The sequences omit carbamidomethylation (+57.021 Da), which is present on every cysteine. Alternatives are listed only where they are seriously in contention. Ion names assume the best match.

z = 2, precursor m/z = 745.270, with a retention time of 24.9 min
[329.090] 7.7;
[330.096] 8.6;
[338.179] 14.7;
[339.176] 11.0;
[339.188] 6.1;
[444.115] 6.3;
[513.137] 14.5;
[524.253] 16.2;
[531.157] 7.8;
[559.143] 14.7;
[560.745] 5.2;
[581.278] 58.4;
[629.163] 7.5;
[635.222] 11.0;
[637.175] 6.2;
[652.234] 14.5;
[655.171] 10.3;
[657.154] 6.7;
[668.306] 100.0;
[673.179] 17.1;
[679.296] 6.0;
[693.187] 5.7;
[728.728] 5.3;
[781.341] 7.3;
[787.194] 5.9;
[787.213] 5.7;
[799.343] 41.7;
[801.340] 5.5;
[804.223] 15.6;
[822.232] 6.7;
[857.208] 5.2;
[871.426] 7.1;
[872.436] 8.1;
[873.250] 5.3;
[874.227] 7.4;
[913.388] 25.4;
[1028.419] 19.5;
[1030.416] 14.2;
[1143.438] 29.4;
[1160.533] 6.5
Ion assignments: 329.090 = b3-H2O | 338.179 = y2 | 444.115 = b4-H2O | 524.253 = y3 | 559.143 = b5-H2O | 581.278 = y4 | 652.234 = y10^2+ | 668.306 = y5 | 673.179 = b6-H2O | 781.341 = y6-H2O | 799.343 = y6 | 804.223 = b7-H2O | 822.232 = b7 | 913.388 = y7 | 1028.419 = y8 | 1143.438 = y9
Sequences that fit: {"EGCDDNMSGWYR": "99%"}
PTMs: only the fixed ones; Chemical formula: C60H84N18O23S2; Monoisotopic mass: 1488.5398 Da; Precursor neutral mass: 1488.525 Da; Order not shown by the fragments: E1-G2, Y11-R12

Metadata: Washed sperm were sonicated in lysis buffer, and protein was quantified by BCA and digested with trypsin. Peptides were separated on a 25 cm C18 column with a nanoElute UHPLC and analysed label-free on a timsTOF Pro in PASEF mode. Experimental condition: organism: Macaca fascicularis; material: sperm. The digest was prepared with trypsin. Note that the instrument was timsTOF Pro.